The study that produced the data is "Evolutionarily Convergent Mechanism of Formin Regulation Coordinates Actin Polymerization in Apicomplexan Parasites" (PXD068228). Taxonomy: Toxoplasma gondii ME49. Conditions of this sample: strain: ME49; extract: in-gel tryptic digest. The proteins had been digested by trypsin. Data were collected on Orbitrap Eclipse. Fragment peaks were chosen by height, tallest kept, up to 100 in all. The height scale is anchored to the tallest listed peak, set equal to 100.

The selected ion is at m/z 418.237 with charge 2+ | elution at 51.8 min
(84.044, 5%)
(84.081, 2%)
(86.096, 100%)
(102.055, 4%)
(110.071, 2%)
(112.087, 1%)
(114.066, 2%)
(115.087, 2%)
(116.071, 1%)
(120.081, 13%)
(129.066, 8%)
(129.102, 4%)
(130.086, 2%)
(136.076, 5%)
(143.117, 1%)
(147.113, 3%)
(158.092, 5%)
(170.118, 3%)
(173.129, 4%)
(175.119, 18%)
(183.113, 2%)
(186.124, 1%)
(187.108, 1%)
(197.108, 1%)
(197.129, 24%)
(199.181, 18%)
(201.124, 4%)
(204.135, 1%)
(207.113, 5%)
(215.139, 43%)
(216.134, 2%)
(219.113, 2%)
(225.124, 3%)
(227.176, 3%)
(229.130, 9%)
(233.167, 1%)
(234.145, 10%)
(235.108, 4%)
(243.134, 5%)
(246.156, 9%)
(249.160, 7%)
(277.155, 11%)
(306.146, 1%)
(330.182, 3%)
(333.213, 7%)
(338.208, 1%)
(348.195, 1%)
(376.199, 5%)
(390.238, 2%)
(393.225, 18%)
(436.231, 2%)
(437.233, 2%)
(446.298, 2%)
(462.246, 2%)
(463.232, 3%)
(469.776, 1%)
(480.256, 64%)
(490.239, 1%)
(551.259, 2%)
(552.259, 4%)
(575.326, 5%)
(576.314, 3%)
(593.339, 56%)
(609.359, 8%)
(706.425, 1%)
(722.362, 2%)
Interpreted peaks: 175.12 (y(1)), 246.16 (y(2)), 393.23 (y(3)), 480.26 (y(4)), 593.34 (y(5)), 706.43 (y(6)), 243.13 (b(2)), 158.09 (y(1)-NH3), 229.13 (y(2)-NH3), 376.20 (y(3)-NH3), 462.25 (y(4)-H2O), 463.23 (y(4)-NH3), 575.33 (y(5)-H2O), 576.31 (y(5)-NH3), 225.12 (b(2)-H2O), 338.21 (b(3)-H2O), 102.06 (a(1)), 215.14 (a(2)), 173.13 (int(LS-CO)), 183.11 (int(LS-H2O)), 199.18 (int(IL-CO)), 201.12 (int(LS)), 207.11 (int(SF-CO)), 219.11 (int(FA)), 227.18 (int(IL)), 235.11 (int(SF)), 306.15 (int(SFA)), 330.18 (int(LSF-H2O)), 348.20 (int(LSF)), 84.04 (Imm-E-H2O), 86.10 (Imm-L/I), 112.09 (Imm-R-NH3), 120.08 (Imm-F)
Possible peptides:
1) EILSFAR: high, 99%
Molecular formula: C38H62N10O11
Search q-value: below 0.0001